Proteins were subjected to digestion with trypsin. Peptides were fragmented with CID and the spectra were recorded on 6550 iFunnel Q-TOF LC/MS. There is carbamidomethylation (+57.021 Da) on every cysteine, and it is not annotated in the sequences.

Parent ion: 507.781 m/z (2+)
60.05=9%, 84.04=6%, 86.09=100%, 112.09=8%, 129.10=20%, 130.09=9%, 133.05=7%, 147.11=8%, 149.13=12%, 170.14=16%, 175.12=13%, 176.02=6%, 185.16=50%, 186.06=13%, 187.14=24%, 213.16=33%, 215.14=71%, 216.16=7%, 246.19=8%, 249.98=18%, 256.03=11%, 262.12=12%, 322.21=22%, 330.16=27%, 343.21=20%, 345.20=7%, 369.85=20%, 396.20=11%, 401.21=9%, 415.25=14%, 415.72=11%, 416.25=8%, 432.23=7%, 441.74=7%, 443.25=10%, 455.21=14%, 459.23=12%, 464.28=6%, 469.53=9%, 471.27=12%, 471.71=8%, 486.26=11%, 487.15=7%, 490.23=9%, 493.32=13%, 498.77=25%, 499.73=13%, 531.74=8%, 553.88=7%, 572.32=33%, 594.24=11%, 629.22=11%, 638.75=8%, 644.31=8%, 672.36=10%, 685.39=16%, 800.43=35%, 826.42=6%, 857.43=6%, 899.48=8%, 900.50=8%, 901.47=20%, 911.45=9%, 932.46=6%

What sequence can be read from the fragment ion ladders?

The precursor's neutral mass is 1013.547 Da, given m/z 507.781 and charge 2+.

y ions in order from the C-terminus, measured from water plus a proton (19.018):
y1 175.12: +156.10 = R
y3 343.21: +168.09 = maybe A + P; order not shown
y4 471.27: +128.06 = Q
y5 572.32: +101.05 = T
y6 685.39: +113.07 = L/I
y7 800.43: +115.04 = D
y8 901.47: +101.04 = T
From the last y ion up to MH+: 113.08 = L/I

b series read N-terminus first; origin at a proton (1.007):
b2 215.14: +214.13 = maybe L/I + T; order not shown
b3 330.16: +115.02 = D
b4 443.25: +113.09 = L/I
b6 672.36: +229.11 = maybe Q + T; order not shown
Going from the last b ion to the whole peptide (MH+ minus water): 324.18 = unidentified residues

Sequence with mass gaps: LTDLTQ[168.09 Da]R. Leu and Ile weigh the same, so both are written L.

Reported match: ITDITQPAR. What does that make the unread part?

168.09 = PA (calculated 168.090)
Peptide mass: 1013.551 Da (calculated).

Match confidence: 0.99
Fragment assignments:
175.12 → y1
343.21 → y3
471.27 → y4
572.32 → y5
685.39 → y6
800.43 → y7
901.47 → y8
215.14 → b2
330.16 → b3
443.25 → b4
672.36 → b6
187.14 → a2
415.25 → a4
498.77 → p-H2O++
84.04 → immonium Q-NH3
86.09 → immonium L/I
112.09 → immonium R-NH3